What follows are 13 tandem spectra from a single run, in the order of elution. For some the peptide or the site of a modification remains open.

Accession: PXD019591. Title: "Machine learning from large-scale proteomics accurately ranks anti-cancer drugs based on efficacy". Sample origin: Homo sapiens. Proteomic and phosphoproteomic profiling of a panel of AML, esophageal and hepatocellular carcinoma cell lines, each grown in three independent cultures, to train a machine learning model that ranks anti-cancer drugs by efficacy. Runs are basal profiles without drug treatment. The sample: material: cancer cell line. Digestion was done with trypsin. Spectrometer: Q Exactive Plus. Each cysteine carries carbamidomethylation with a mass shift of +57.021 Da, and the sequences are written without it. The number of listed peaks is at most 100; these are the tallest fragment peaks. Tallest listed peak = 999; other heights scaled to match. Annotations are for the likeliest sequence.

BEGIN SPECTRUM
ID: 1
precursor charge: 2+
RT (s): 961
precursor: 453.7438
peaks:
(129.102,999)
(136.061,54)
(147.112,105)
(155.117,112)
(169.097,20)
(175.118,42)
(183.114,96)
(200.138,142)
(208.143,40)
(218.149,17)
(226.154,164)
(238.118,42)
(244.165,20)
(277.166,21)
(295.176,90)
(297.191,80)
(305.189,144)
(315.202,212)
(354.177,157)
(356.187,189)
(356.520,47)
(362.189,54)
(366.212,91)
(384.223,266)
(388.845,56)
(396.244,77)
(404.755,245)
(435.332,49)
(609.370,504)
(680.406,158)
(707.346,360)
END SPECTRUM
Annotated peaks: [(147.112, "y1"), (218.149, "y2"), (315.202, "y3"), (707.346, "y6"), (354.177, "y6++"), (200.138, "b2"), (297.191, "b3"), (129.102, "y1-H2O"), (384.223, "y4-H3PO4"), (609.370, "y6-H3PO4"), (305.189, "y6-H3PO4++"), (680.406, "y7-H3PO4"), (183.114, "b2-NH3"), (404.755, "precursor-H3PO4++"), (169.097, "internal AP"), (226.154, "internal PK")]
Assignment: KAPKS[+79.9663]PAK
Confidence: secure

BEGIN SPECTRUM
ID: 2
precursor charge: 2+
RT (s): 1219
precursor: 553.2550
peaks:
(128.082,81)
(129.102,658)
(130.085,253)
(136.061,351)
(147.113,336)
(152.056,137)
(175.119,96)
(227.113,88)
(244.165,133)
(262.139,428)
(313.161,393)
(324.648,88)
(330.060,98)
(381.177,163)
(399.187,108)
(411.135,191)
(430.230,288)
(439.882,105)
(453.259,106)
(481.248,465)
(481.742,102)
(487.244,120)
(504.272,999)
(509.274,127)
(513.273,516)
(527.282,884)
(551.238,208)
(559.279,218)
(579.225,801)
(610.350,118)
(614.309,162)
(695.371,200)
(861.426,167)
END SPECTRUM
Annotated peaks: [(147.113, "y1"), (262.139, "y2"), (430.230, "y4"), (527.282, "y5"), (695.371, "y7"), (411.135, "b3"), (579.225, "b5"), (129.102, "y1-H2O"), (130.085, "y1-NH3"), (509.274, "y5-H2O"), (227.113, "b2-NH3"), (313.161, "b3-H3PO4"), (481.248, "b5-H3PO4"), (861.426, "b9-H3PO4"), (381.177, "internal PPAD")]
Assignment: SRS[+79.9663]PAPPADK
Confidence: probable

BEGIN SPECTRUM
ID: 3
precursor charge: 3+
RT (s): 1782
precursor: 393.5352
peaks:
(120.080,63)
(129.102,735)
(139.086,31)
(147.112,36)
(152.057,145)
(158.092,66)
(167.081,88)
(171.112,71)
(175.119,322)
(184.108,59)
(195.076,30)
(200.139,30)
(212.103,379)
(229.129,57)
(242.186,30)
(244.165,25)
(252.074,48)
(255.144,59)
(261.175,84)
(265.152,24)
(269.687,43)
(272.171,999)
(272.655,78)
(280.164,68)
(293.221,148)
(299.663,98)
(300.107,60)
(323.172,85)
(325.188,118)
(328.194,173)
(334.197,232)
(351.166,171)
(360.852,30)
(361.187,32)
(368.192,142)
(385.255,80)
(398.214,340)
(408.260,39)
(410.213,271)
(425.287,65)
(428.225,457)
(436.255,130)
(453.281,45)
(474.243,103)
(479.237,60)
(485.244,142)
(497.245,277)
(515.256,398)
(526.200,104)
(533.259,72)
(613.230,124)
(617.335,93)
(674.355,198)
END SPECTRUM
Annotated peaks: [(175.119, "y1"), (272.171, "y2"), (526.200, "y4"), (613.230, "y5"), (533.259, "y9++"), (242.186, "b2"), (453.281, "b4"), (158.092, "y1-NH3"), (255.144, "y2-NH3"), (428.225, "y4-H3PO4"), (515.256, "y5-H3PO4"), (436.255, "b4-NH3"), (425.287, "a4"), (325.188, "internal PNL")]
Assignment: IKPNLSSS[+79.9663]PR
Confidence: favoured
Other contenders: IKPNLSS[+79.9663]SPR [outside chance]
These differ only in where the modification sits.

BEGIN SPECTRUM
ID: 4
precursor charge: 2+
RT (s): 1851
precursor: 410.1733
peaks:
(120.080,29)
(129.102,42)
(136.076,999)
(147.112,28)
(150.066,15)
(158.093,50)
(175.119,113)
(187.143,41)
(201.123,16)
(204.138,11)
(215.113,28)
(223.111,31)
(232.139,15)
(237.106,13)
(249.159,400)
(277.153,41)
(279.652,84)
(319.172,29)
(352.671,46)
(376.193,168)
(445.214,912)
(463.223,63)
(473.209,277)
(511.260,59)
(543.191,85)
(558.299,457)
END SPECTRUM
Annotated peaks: [(175.119, "y1"), (232.139, "y2"), (319.172, "y3"), (376.193, "y4"), (543.191, "y5"), (277.153, "b2"), (158.093, "y1-NH3"), (215.113, "y2-NH3"), (445.214, "y5-H3PO4"), (223.111, "y5-H3PO4++"), (558.299, "y6-H3PO4"), (279.652, "y6-H3PO4++"), (249.159, "a2"), (136.076, "imm(Y)")]
Assignment: YLS[+79.9663]GSGR
Confidence: secure

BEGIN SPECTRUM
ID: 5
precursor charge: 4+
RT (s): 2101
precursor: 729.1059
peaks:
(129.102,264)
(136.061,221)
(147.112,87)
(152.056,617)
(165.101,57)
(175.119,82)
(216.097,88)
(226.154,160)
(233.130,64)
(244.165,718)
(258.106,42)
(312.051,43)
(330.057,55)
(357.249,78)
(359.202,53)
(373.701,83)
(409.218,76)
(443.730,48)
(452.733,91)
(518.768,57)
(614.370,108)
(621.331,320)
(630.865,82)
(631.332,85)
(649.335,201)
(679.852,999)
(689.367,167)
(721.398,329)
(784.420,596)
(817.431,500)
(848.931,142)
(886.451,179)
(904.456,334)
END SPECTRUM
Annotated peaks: [(147.112, "y1"), (244.165, "y2"), (357.249, "y3"), (721.398, "y13++"), (233.130, "b5++"), (649.335, "b7"), (373.701, "b8++"), (817.431, "b9"), (409.218, "b9++"), (904.456, "b10"), (452.733, "b10++"), (129.102, "y1-H2O"), (226.154, "y2-H2O"), (784.420, "y15-H3PO4++"), (848.931, "y16-H3PO4++"), (631.332, "b7-H2O"), (886.451, "b10-H2O"), (443.730, "b10-H2O++"), (216.097, "internal SQ"), (258.106, "internal QE")]
Assignment: GPGPRPSPASSQEGS[+79.9663]PQLQHHSSGILPK
Confidence: probable

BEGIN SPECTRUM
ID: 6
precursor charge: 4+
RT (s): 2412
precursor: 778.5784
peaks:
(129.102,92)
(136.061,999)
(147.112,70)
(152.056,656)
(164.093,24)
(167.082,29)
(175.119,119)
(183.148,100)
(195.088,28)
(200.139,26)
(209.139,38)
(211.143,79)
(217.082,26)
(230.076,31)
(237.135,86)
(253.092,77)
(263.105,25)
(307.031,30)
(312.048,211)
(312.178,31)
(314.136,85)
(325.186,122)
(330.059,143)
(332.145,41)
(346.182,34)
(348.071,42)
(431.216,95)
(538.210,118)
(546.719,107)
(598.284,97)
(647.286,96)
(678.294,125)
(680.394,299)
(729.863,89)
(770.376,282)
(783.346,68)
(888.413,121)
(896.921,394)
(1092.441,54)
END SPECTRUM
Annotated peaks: [(175.119, "y1"), (312.178, "y2"), (770.376, "y6"), (195.088, "b2"), (332.145, "b3"), (431.216, "b4"), (647.286, "b6"), (1092.441, "b10"), (546.719, "b10++"), (678.294, "y12-H3PO4++"), (896.921, "y16-H3PO4++"), (314.136, "b3-H2O"), (538.210, "b10-NH3++"), (325.186, "internal PLN")]
Assignment: GHHVTDSENDEPLNLNAS[+79.9663]DSESEELHR
Confidence: uncertain
Other contenders: GHHVTDSENDEPLNLNASDS[+79.9663]ESEELHR [outside chance]
These differ only in where the modification sits.

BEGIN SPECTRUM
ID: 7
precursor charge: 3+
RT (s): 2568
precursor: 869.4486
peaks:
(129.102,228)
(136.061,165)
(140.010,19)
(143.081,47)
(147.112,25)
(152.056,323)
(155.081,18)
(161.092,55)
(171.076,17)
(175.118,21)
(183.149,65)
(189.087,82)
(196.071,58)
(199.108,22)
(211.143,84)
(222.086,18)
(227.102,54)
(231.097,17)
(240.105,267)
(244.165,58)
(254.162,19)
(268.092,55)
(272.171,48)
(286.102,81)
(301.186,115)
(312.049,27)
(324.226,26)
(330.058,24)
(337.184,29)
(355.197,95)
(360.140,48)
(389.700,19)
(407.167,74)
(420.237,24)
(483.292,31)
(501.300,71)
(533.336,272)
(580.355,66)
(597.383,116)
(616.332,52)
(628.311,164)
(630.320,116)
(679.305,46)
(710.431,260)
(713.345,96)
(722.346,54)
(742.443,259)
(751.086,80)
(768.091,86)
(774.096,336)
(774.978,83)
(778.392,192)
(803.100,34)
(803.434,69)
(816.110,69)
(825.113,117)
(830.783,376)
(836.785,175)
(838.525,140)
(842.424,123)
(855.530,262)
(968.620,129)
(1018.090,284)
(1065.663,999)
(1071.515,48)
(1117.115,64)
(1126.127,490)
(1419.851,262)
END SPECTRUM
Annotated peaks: [(147.112, "y1"), (244.165, "y2"), (301.186, "y3"), (501.300, "y5"), (742.443, "y7"), (855.530, "y8"), (968.620, "y9"), (1065.663, "y10"), (533.336, "y10++"), (597.383, "y11++"), (1419.851, "y13"), (710.431, "y13++"), (838.525, "y15++"), (1018.090, "y18++"), (1126.127, "y20++"), (751.086, "y20+++"), (189.087, "b2"), (129.102, "y1-H2O"), (483.292, "y5-H2O"), (1117.115, "y20-H2O++"), (171.076, "b2-H2O"), (722.346, "b13-H3PO4++"), (161.092, "a2"), (836.785, "precursor-H3PO4+++"), (155.081, "internal GP"), (183.149, "internal PL-CO"), (199.108, "internal PE-CO"), (211.143, "internal PL"), (227.102, "internal PE"), (231.097, "internal ET"), (324.226, "internal PLI"), (337.184, "internal KPE-H2O"), (355.197, "internal KPE"), (360.140, "internal ETE")]
Assignment: TSS[+79.9663]SETEEKKPEKPLILQSLGPK
Confidence: uncertain
Other contenders: TSSS[+79.9663]ETEEKKPEKPLILQSLGPK [outside chance]; T[+79.9663]SSSETEEKKPEKPLILQSLGPK [outside chance]; TS[+79.9663]SSETEEKKPEKPLILQSLGPK [outside chance]
These differ only in where the modification sits.

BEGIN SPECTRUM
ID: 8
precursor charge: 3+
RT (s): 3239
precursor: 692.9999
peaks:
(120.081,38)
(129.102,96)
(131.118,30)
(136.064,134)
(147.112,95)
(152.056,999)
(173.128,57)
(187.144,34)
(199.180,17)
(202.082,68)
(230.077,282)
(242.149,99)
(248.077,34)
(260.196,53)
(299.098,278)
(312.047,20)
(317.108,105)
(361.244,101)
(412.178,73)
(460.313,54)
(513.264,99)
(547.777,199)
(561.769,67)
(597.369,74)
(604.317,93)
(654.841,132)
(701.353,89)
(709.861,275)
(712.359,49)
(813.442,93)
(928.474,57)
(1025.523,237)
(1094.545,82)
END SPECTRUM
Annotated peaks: [(147.112, "y1"), (260.196, "y2"), (361.244, "y3"), (460.313, "y4"), (597.369, "y5"), (813.442, "y7"), (928.474, "y8"), (1025.523, "y9"), (513.264, "y9++"), (230.077, "b2"), (317.108, "b3"), (129.102, "y1-H2O"), (1094.545, "y10-H3PO4"), (547.777, "y10-H3PO4++"), (604.317, "y11-H3PO4++"), (654.841, "y12-H3PO4++"), (299.098, "b3-H2O"), (412.178, "b4-H2O"), (202.082, "a2"), (242.149, "internal LQ")]
Assignment: NDSLLQTLS[+79.9663]PDSEHVTLK
Confidence: secure

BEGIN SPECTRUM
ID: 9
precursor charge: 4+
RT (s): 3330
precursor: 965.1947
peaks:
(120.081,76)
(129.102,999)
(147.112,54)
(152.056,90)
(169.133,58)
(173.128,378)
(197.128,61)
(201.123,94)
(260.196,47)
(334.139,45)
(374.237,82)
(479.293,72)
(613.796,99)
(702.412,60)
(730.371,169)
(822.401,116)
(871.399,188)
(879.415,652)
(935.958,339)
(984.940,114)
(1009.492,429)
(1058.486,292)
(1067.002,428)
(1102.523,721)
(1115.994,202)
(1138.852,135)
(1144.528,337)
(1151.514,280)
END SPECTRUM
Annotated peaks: [(147.112, "y1"), (260.196, "y2"), (374.237, "y3"), (702.412, "y6"), (479.293, "y8++"), (730.371, "y12++"), (984.940, "y16++"), (1058.486, "y17++"), (1115.994, "y18++"), (1151.514, "y19++"), (201.123, "b2"), (129.102, "y1-H2O"), (822.401, "y14-H3PO4++"), (879.415, "y15-H3PO4++"), (935.958, "y16-H3PO4++"), (1009.492, "y17-H3PO4++"), (1067.002, "y18-H3PO4++"), (1102.523, "y19-H3PO4++"), (173.128, "a2"), (169.133, "internal PV-CO"), (197.128, "internal PV"), (334.139, "internal ADF"), (120.081, "imm(F)")]
Assignment: TVKPVENKDDDDSIADFLNS[+79.9663]DEEEDRVSLQNLK
Confidence: probable

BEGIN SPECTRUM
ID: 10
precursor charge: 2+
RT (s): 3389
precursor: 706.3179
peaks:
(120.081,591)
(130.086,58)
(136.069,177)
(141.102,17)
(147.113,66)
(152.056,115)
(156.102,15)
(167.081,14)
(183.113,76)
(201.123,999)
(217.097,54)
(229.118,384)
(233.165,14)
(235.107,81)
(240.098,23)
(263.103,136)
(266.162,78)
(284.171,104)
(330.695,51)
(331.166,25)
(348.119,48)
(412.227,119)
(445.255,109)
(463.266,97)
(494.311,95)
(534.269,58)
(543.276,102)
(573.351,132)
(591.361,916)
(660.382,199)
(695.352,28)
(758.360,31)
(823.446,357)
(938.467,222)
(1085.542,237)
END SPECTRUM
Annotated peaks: [(147.113, "y1"), (284.171, "y2"), (494.311, "y4"), (591.361, "y5"), (758.360, "y6"), (229.118, "b2"), (130.086, "y1-NH3"), (266.162, "y2-H2O"), (660.382, "y6-H3PO4"), (330.695, "y6-H3PO4++"), (823.446, "y7-H3PO4"), (412.227, "y7-H3PO4++"), (938.467, "y8-H3PO4"), (1085.542, "y9-H3PO4"), (543.276, "y9-H3PO4++"), (201.123, "a2"), (235.107, "internal FD-CO"), (263.103, "internal FD"), (445.255, "internal PPLH"), (120.081, "imm(F)")]
Assignment: DLFDYS[+79.9663]PPLHK
Confidence: secure

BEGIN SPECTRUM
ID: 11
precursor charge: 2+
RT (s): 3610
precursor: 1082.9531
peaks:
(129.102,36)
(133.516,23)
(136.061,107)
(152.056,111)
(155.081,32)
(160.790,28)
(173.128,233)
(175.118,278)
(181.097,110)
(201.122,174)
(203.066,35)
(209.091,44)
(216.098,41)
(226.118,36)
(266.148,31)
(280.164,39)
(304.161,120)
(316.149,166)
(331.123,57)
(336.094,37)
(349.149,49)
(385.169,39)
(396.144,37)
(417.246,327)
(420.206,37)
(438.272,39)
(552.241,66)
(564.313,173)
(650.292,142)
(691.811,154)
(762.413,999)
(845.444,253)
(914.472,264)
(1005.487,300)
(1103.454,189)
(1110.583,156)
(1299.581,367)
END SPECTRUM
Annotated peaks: [(175.118, "y1"), (304.161, "y2"), (417.246, "y3"), (564.313, "y4"), (762.413, "y6"), (1103.454, "y8"), (1299.581, "y10"), (650.292, "y10++"), (201.122, "b2"), (316.149, "b3"), (845.444, "y7-H3PO4"), (1005.487, "y8-H3PO4"), (691.811, "y11-H2O++"), (385.169, "b4-H3PO4"), (173.128, "a2"), (155.081, "internal GP")]
Assignment: TVDS[+79.9663]QGPTPVCT[+79.9663]PTFLER
Confidence: favoured
Other contenders: TVDSQGPT[+79.9663]PVCT[+79.9663]PTFLER [outside chance]
These differ only in where the modification sits.

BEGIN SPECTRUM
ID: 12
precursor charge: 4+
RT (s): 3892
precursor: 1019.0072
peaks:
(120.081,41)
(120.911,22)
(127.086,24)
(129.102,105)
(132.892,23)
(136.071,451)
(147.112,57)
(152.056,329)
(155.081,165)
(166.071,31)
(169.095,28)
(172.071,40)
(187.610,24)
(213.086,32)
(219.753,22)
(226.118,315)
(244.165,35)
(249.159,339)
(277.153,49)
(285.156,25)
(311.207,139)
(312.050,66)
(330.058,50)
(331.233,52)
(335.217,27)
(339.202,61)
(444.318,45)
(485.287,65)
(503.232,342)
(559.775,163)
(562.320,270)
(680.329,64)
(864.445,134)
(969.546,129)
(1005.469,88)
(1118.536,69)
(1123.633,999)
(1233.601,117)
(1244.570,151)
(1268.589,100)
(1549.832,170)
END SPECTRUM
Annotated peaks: [(147.112, "y1"), (331.233, "y3"), (444.318, "y4"), (969.546, "y9"), (485.287, "y9++"), (1123.633, "y11"), (562.320, "y11++"), (1549.832, "y15"), (277.153, "b2"), (129.102, "y1-H2O"), (249.159, "a2"), (127.086, "internal PG-CO"), (155.081, "internal PG"), (169.095, "internal PA"), (213.086, "internal PD"), (226.118, "internal PGA"), (339.202, "internal LPGA"), (120.081, "imm(F)")]
Assignment: YLPGAITS[+79.9663]PDEHILTPDSSFSKSPESLPGPALEDIAIK
Confidence: outside chance
Other contenders: YLPGAITSPDEHILT[+79.9663]PDSSFSKSPESLPGPALEDIAIK [outside chance]; YLPGAITSPDEHILTPDSSFSKS[+79.9663]PESLPGPALEDIAIK [outside chance]
These differ only in where the modification sits.

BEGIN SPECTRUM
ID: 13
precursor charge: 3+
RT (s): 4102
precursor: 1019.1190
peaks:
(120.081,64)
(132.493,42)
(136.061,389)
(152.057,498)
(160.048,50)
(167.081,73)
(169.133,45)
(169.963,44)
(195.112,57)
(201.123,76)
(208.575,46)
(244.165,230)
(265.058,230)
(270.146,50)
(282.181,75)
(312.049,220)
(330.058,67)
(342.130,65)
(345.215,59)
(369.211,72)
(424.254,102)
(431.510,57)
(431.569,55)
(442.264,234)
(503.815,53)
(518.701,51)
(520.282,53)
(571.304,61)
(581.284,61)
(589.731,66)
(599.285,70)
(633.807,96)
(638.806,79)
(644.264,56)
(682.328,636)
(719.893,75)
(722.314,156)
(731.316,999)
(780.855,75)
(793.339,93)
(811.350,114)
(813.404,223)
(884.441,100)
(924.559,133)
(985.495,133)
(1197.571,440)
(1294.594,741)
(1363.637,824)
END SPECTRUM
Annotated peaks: [(244.165, "y2"), (345.215, "y3"), (442.264, "y4"), (571.304, "y5"), (813.404, "y7"), (884.441, "y8"), (985.495, "y9"), (1197.571, "y11"), (599.285, "y11++"), (731.316, "y13++"), (780.855, "y14++"), (201.123, "b2"), (424.254, "y4-H2O"), (682.328, "y6-NH3"), (633.807, "y12-H3PO4++"), (1363.637, "y13-H3PO4"), (722.314, "y13-H2O++"), (270.146, "b3-H3PO4"), (811.350, "b8-H3PO4"), (265.058, "internal S[+79.9663]P"), (342.130, "internal PED")]
Assignment: SLS[+79.9663]PEDAESLSVLSVPS[+79.9663]PDTANQEPTPK
Confidence: favoured
Other contenders: SLSPEDAES[+79.9663]LSVLSVPS[+79.9663]PDTANQEPTPK [outside chance]; SLSPEDAESLS[+79.9663]VLSVPS[+79.9663]PDTANQEPTPK [outside chance]; S[+79.9663]LSPEDAESLSVLSVPS[+79.9663]PDTANQEPTPK [outside chance]
These differ only in where the modification sits.